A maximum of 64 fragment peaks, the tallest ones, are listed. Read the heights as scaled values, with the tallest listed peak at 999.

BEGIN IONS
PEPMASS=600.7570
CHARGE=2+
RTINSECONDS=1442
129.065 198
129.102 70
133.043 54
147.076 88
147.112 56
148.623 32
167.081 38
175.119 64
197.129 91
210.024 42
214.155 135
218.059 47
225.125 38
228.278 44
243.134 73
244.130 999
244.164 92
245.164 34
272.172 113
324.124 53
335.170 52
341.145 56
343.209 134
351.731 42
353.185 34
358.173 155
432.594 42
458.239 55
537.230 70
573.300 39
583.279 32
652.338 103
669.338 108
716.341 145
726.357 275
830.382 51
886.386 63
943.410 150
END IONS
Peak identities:
175.119,y1 +R
272.172,y2 +P
343.209,y3 +A
458.239,y4 +D
669.338,y6 +PN
335.170,y6^2
726.357,y7 +G
886.386,y8 +C(cam)
943.410,y9 +G
129.065,b2 +GA
133.043,immonium C(cam)
Assignment: GAEGC(cam)GPNDAPR
Assignment confidence: near certain, 99%
PTMs: carbamidomethylation on C5; Monoisotopic mass: 1199.4989 Da; Mass error: +0.4 ppm; Explained intensity: 32%; Bond coverage: 9 of 11; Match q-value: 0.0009; Precursor neutral mass: 1199.499 Da

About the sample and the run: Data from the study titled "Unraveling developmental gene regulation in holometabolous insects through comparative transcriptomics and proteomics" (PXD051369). The sample was prepared from Bombyx mori. Recorded for this sample: material: whole animal; time: egg, freshly laid (white); stage: egg. Digestion was done with trypsin. The measurements used Orbitrap Exploris 480 as the mass spectrometer and HCD for fragmentation.